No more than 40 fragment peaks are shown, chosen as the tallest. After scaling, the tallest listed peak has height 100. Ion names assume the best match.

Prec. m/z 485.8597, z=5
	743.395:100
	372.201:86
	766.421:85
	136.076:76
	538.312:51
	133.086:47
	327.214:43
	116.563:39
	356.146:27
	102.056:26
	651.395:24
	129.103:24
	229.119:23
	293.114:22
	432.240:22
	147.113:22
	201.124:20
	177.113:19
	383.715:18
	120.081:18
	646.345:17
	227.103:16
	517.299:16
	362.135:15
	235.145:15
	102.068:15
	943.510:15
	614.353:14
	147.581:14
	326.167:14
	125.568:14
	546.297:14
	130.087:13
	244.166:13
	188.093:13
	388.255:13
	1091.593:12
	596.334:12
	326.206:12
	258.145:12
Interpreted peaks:
- y1, 147.113
- y3, 388.255
- y4, 517.299
- y5, 646.345
- y6, 743.395
- y6(2+), 372.201
- y8, 943.510
- b3, 327.214
- b6, 538.312
- b7, 651.395
- b7(2+), 326.206
- b8, 766.421
- b8(2+), 383.715
- b9(2+), 432.240
- b11, 1091.593
- b11(2+), 546.297
- y1-18, 129.103
- y1-17, 130.087
- y2-17, 258.145
- internal-SL, 201.124
- internal-PE, 227.103
- internal-LD, 229.119
- internal-YE, 293.114
- internal-PEE, 356.146
- immonium E, 102.056
- immonium Y, 136.076
Potential peptides:
- RLGPGGLDPVEVYESLPEELQK - 0.99
Modified residues: none; Monoisotopic mass: 2424.2537 Da; Precursor error: +3.5 ppm; Organism: Homo sapiens; Observed mass: 2424.262 Da

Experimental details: Taxon: Homo sapiens. Sample details: material: colorectal tissue, microdissected cells (FFPE); clinical group: adenoma. Peptides were generated by digestion with trypsin. These are HCD spectra.